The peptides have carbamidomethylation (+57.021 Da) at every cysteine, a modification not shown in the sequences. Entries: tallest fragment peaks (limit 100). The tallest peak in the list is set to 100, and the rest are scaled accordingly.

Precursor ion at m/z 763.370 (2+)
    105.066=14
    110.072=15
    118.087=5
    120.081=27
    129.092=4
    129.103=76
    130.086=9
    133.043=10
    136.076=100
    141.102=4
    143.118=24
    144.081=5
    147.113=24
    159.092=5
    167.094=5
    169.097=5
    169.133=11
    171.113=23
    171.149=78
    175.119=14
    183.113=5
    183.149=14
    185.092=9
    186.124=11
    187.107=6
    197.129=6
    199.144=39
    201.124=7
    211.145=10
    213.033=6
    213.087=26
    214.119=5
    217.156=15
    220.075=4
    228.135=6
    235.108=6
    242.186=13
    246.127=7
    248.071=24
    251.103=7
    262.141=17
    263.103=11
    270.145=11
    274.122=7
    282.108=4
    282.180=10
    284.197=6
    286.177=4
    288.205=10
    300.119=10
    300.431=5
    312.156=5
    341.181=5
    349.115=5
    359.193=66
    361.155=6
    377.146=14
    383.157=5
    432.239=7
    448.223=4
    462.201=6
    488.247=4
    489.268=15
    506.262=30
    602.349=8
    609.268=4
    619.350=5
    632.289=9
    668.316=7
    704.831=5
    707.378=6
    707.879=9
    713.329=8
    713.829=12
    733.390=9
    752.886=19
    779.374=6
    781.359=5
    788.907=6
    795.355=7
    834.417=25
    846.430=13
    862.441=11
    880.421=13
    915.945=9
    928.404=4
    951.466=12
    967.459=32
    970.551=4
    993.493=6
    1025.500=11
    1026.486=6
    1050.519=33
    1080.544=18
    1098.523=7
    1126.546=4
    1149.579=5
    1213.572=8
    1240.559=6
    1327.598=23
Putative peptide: VVSCLSTCIFPDK - 99%
Modified residues: only the fixed ones
Molecular formula: C66H108N16O21S2
Share of listed intensity explained: 40%
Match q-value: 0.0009
Neutral mass: 1524.725 Da
What each peak is:
120.08,imm. F
129.10,y1-H2O
130.09,y1-NH3
133.04,imm. C(cam)
147.11,y1
171.15,a2
199.14,b2
262.14,y2
286.18,b3
341.18,y3-H2O
349.12,internal STC
359.19,y3
361.16,internal SCL
462.20,internal CLST
488.25,y4-H2O
506.26,y4
619.35,y5
704.83,y12-H2O²⁺
713.83,y12²⁺
779.37,y6
880.42,y7
967.46,y8
1080.54,y9
1240.56,y10
1327.60,y11
Probable co-eluting peptide: VPDSTYEMIGGLDK (2+), giving b2 197.13, b3 312.16, y5 489.27, y6 602.35, y7 733.39, y8 862.44, y9 1025.50, y10 1126.55, y11 1213.57

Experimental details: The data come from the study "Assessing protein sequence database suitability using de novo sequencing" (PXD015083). Experimental condition: organism: Leucoraja erinacea (little skate); material: ampullae of Lorenzini hydrogel; extract: tryptic digest, MCX solid phase extraction. Enzyme used for proteolysis: trypsin. Fragmentation method: HCD.